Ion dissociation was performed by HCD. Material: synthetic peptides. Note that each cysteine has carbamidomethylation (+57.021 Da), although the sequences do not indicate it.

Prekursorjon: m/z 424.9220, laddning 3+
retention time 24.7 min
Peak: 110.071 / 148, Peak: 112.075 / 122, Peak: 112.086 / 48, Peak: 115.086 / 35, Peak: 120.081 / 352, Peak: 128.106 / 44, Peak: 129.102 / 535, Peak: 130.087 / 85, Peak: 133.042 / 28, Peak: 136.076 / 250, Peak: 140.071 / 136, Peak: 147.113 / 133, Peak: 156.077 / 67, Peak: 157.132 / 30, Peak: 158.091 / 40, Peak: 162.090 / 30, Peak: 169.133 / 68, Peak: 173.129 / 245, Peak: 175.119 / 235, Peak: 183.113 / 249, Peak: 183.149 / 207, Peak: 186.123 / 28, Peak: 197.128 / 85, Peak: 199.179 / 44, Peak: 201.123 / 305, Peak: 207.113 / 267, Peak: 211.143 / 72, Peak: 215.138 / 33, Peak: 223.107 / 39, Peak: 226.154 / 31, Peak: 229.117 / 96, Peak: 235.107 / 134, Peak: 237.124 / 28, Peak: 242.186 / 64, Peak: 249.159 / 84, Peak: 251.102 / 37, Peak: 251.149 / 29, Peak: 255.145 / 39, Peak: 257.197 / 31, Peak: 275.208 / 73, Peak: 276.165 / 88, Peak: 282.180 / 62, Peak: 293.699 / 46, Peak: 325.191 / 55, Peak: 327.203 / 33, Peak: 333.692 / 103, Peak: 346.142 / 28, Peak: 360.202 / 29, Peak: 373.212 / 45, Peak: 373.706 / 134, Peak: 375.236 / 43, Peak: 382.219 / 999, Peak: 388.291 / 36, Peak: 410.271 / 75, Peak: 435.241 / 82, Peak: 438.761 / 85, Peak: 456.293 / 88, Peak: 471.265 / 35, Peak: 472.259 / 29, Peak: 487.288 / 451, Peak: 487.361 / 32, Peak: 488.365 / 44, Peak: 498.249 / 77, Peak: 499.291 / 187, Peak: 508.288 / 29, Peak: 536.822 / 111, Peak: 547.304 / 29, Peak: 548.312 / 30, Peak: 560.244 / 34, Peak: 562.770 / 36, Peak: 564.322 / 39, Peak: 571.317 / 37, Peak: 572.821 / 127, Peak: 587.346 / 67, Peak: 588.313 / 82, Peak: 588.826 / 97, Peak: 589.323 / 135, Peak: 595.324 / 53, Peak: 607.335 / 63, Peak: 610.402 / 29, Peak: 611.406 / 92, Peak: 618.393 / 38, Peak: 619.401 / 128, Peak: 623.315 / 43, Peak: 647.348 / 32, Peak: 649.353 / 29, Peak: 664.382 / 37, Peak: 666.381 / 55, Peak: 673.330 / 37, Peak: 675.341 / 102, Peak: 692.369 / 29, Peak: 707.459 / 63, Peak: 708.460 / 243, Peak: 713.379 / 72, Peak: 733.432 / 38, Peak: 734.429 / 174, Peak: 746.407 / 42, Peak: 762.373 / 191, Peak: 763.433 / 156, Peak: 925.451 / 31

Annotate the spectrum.
175.12 → y1
666.38 → y5
333.69 → y5 2+
763.43 → y6
382.22 → y6 2+
438.76 → y7 2+
487.29 → y8 2+
325.19 → y8 3+
536.82 → y9 2+
587.35 → y10 2+
201.12 → b2
158.09 → y1-NH3
649.35 → y5-NH3
746.41 → y6-NH3
373.21 → y6-H2O 2+
373.71 → y6-NH3 2+
183.11 → b2-H2O
282.18 → b3-H2O
173.13 → a2
589.32 → PPTHR internal
110.07 → imm. H
112.09 → imm. R-NH3

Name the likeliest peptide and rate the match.
VTVPIPPTHRR - 99%